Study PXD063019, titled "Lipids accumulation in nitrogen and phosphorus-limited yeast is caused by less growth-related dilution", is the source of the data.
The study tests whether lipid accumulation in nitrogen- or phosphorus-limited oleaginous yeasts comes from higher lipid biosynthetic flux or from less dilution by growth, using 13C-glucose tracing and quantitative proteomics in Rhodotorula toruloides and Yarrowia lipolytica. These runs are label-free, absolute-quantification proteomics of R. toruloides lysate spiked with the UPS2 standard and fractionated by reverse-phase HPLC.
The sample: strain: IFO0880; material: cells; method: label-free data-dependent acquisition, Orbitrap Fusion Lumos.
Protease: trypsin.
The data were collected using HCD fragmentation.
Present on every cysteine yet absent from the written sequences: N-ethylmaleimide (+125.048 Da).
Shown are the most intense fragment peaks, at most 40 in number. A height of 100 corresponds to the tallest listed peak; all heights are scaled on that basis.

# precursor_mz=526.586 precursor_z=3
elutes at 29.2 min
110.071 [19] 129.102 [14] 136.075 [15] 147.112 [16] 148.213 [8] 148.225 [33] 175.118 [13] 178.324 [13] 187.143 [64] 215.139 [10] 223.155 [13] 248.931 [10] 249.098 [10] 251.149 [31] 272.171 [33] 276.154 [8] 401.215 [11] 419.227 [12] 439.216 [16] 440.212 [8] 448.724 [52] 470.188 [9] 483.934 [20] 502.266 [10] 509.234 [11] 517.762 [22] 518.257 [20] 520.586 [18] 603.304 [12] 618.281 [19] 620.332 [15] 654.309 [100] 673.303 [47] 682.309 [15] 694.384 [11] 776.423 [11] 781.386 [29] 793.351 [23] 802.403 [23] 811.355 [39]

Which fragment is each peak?
y(1) 147.11; y(2) 276.15; y(3) 439.22; y(5) 654.31; y(10)++ 618.28; y(11)++ 682.31; b(2) 215.14; b(7) 811.36; y(1)-H2O 129.10; y(11)-H2O++ 673.30; b(7)-H2O 793.35; a(2) 187.14; prec-H2O+++ 520.59; immonium H 110.07; immonium Y 136.08

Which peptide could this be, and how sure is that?
TLQHEDSISQYEK
Match probability: 0.99